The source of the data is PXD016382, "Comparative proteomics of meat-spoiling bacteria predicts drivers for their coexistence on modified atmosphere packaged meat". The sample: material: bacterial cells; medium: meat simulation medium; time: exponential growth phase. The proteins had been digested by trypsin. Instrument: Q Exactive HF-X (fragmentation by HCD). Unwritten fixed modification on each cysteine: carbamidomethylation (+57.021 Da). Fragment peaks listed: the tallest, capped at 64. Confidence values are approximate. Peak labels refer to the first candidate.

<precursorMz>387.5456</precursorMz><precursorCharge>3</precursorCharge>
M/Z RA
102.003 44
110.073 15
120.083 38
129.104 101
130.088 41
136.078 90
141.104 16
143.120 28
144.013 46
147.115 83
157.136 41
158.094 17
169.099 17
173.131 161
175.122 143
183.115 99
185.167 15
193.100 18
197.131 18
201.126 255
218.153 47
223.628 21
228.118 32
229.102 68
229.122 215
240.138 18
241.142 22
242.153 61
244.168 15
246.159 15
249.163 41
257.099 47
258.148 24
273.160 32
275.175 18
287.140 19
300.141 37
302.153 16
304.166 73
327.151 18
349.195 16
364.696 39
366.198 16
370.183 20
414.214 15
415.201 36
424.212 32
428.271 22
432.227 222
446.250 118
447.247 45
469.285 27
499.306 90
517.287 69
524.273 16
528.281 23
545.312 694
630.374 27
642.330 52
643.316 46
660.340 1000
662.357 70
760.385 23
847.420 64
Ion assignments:
* 147.115 = y1 +K
* 760.385 = y6
* 847.420 = y7 +S
* 424.212 = y7^2
* 524.273 = y9^2 +SL
* 201.126 = b2 +IS
* 129.104 = y1-H2O
* 130.088 = y1-NH3
* 183.115 = b2-H2O
* 173.131 = a2
* 110.073 = imm H
* 136.078 = imm Y
First choice: ISLSNAQHYK [0.99]
Formula: C51H81N15O16
Precursor mass error: +14.1 ppm
Share of listed intensity explained: 20%
Bonds covered: 5 of 9